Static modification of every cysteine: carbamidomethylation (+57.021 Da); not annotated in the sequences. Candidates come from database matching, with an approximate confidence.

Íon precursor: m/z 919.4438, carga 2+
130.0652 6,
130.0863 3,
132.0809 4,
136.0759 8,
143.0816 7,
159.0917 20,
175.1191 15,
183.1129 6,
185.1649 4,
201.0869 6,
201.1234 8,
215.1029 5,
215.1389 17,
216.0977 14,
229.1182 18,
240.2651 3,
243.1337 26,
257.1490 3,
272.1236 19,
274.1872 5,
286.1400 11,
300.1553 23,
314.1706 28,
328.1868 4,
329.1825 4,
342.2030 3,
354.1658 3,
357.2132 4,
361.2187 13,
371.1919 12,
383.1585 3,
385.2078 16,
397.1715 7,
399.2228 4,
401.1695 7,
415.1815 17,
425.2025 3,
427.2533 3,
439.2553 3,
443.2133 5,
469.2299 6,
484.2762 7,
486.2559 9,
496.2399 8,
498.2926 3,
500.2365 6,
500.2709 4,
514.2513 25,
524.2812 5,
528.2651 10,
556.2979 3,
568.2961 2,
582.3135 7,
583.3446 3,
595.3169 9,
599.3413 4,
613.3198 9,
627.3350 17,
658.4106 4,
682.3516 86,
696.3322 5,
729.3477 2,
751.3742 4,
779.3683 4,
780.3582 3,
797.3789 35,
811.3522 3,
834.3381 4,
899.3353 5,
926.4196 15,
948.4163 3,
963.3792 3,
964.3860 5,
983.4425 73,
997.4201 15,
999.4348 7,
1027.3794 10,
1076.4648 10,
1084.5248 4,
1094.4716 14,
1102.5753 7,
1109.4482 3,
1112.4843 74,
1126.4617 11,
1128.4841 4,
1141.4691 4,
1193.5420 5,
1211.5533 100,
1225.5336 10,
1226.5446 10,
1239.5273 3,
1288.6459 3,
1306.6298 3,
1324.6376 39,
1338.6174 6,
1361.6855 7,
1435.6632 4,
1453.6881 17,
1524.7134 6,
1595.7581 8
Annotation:
175.12 → y1 +R
274.19 → y2 +V
361.22 → y3 +S
524.28 → y4 +Y
595.32 → y5 +A
682.35 → y6 +S
797.38 → y7 +D
926.42 → y8 +E
983.44 → y9 +G
1112.48 → y10 +E
1211.55 → y11 +V
1324.64 → y12 +I
1453.69 → y13 +E
1524.71 → y14 +A
1595.76 → y15 +A
243.13 → b2 +VE[Methyl]
314.17 → b3 +A
385.21 → b4 +A
514.25 → b5 +E
627.34 → b6 +I
779.37 → y7-H2O
780.36 → y7-NH3
1094.47 → y10-H2O
1193.54 → y11-H2O
1306.63 → y12-H2O
1435.66 → y13-H2O
496.24 → b5-H2O
215.14 → a2
357.21 → a4
486.26 → a5
599.34 → a6
143.08 → internal AA
201.09 → internal AE
201.12 → internal VE-CO
215.10 → internal E[Methyl]A
229.12 → internal VE
272.12 → internal AAE
286.14 → internal E[Methyl]AA
342.20 → internal EIV
399.22 → internal IVEG
415.18 → internal E[Methyl]AAE
136.08 → immonium Y
Call: VE[Methyl]AAEIVEGEDSAYSVR, probability 0.90
Calculated mass: 1836.8741 Da
Precursor error: -0.6 ppm
Bonds covered: 15 of 16
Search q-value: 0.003
From protein: Filamin-C (FLNC, Q14315)
Organism: Homo sapiens
Residues whose order the peaks leave open: V1-E2

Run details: The study's record names Homo sapiens and Mus musculus. The sample: strain: C2 myotubes; material: myotube lysate pull-down eluate (gel band). Enzymatic digestion was performed using trypsin. Mass spectrometer: Q Exactive. These are deconvoluted peaks, so an ion of higher charge, the precursor included, can appear at its 1+ m/z.